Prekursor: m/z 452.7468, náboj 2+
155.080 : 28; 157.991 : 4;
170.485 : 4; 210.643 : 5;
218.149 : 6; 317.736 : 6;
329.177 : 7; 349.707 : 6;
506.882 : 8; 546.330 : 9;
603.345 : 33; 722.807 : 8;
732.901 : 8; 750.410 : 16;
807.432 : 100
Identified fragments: 155.080 -> b_2; 218.149 -> y_2; 329.177 -> y_3-NH3; 603.345 -> y_6; 750.410 -> y_7; 807.432 -> y_8
Ranked matches:
#1 PGFGSLQAK (confidence 99%)
Modified residues: none
Formula: C41H65N11O12
Monoisotopic mass: 903.4814 Da
Error: -2.6 ppm
Intensity explained: 77%
Cleavages seen: 4 of 8
Source protein: Probable alpha,alpha-trehalose-phosphate synthase [UDP-forming] 7 (TPS7, Q9LMI0)
Organism: Arabidopsis thaliana
Measured neutral mass: 903.479 Da
Specificity: one end was not made by the enzyme
Residues whose order the peaks leave open: G4-Q7, A8-K9

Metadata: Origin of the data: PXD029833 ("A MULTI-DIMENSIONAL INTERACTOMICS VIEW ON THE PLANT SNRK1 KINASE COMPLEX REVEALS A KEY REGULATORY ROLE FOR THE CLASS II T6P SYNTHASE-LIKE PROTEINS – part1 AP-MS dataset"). Species: Arabidopsis thaliana. Enzymatic digestion was performed using trypsin.